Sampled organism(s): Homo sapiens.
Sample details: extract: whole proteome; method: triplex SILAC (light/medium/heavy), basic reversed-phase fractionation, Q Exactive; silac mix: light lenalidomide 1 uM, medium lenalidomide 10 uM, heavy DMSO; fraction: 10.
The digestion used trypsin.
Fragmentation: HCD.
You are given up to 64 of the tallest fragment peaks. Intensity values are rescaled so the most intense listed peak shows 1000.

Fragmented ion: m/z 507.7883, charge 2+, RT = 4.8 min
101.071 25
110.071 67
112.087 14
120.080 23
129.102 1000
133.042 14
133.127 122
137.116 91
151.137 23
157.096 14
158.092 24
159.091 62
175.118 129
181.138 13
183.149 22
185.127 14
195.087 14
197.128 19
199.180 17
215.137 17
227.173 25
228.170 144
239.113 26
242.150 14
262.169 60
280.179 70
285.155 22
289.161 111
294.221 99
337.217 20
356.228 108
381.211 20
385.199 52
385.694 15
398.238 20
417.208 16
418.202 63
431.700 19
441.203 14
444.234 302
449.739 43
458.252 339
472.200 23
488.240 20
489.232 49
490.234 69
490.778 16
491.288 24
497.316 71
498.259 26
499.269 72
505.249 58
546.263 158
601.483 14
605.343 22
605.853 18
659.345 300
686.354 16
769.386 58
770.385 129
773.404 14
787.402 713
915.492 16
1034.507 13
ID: VKQLQENR (99%)
Modified residues: none; Mass error: +0.3 ppm; Share of listed intensity explained: 46%; Bond coverage: 7 of 7; Neutral mass: 1013.562 Da; Residues the ladder does not order: none
Identified fragments:
101.071,immonium Q
112.087,immonium R-NH3
158.092,y1-NH3
175.118,y1
228.170,b2
242.150,internal QL
289.161,y2
356.228,b3
385.199,y6-H2O^2+
385.694,y6-NH3^2+
418.202,y3
449.739,y7-NH3^2+
458.252,y7^2+
499.269,prec-NH3^2+
546.263,y4
659.345,y5
769.386,y6-H2O
787.402,y6
915.492,y7